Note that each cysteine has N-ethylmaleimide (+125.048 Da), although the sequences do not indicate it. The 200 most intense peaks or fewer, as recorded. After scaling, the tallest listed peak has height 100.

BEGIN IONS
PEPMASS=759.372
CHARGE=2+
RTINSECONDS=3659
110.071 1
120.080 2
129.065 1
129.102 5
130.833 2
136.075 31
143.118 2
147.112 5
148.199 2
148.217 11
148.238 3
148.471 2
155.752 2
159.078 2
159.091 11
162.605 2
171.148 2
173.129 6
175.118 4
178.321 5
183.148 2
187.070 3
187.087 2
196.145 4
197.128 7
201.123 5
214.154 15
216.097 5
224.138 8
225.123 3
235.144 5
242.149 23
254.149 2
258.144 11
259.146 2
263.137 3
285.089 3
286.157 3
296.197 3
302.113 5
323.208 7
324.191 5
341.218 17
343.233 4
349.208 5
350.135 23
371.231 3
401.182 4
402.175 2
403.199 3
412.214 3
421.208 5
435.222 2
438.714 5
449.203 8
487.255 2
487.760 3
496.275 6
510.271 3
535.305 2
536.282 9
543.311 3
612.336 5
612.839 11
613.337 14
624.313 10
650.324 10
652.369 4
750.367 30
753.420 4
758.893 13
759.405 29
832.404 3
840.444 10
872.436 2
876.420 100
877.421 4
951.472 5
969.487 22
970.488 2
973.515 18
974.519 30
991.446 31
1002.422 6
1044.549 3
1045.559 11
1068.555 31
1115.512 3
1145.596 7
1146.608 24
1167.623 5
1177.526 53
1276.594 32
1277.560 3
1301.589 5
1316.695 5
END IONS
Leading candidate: QLVWDPENPYTR [99%]
Modifications: none; Molecular formula: C69H100N18O21; Calculated monoisotopic mass: 1516.7310 Da; Intensity explained: 48%; Cleavages seen: 7 of 11; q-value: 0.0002; Observed mass: 1516.729 Da; Order taken from the database: Q1-L2, P6-E7, P9-T11
Assigned peaks: 136.075 (imm(Y)), 159.091 (imm(W)), 175.118 (y1), 214.154 (a2), 224.138 (b2-18), 225.123 (b2-17), 242.149 (b2), 286.157 (VW internal), 302.113 (WD internal), 323.208 (b3-18), 324.191 (b3-17), 341.218 (b3), 401.182 (VWD internal), 438.714 (y7^2+), 510.271 (b4-17), 536.282 (y4), 624.313 (b5-18), 650.324 (y5), 750.367 (precursor-18^2+), 876.420 (y7), 877.421 (y7 isotope), 991.446 (y8), 1177.526 (y9), 1276.594 (y10)

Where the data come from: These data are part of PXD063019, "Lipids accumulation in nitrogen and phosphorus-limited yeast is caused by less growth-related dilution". Organisms in this study: Yarrowia lipolytica and Rhodotorula toruloides. Recorded for this sample: strain: IFO0880; material: cells; method: label-free data-dependent acquisition, Orbitrap Fusion Lumos. The proteins were cleaved with trypsin. The spectra were recorded with HCD fragmentation.